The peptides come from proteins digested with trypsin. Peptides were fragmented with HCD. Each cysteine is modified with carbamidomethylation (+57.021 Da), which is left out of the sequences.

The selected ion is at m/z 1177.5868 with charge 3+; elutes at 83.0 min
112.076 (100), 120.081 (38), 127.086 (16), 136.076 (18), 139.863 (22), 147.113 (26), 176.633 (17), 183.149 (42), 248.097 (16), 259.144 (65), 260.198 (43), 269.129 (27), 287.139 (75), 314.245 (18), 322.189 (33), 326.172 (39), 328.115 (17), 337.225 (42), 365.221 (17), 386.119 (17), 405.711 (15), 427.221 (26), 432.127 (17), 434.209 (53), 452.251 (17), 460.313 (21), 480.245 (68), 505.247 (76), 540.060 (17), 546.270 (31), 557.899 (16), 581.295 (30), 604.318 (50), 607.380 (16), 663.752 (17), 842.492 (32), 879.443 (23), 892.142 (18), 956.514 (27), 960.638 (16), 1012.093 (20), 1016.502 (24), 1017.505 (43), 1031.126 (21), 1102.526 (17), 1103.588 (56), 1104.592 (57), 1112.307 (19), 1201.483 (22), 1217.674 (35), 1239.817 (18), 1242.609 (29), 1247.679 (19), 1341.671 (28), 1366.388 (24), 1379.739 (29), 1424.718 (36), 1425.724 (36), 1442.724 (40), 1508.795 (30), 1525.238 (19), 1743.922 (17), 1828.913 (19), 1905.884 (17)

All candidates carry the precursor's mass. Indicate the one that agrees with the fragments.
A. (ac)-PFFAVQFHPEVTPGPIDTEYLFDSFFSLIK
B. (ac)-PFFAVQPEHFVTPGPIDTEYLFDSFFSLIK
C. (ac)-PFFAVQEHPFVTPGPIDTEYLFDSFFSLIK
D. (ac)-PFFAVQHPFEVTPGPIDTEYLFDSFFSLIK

Answer: A, (ac)-PFFAVQFHPEVTPGPIDTEYLFDSFFSLIK.

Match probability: 99%
Peaks accounted for: 112.076 = a1, 505.247 = b4, 287.139 = b2, 480.245 = int PGPID, 259.144 = a2, 1104.592 = y9 M+1, 1103.588 = y9, 434.209 = b3, 604.318 = b5, 260.198 = y2, 1442.724 = b12, 326.172 = int PEV, 120.081 = F immonium, 1425.724 = b12-H2O M+1, 1424.718 = b12-H2O, 581.295 = int PEVTPG, 1508.795 = y12, 1379.739 = y11, 1242.609 = b10, 1341.671 = b11, 269.129 = b2-H2O, 956.514 = y8, 427.221 = int PEVT, 147.113 = y1, 1016.502 = b8, 879.443 = b7, 460.313 = y4, 136.076 = Y immonium, 365.221 = int PGPI, 607.380 = y5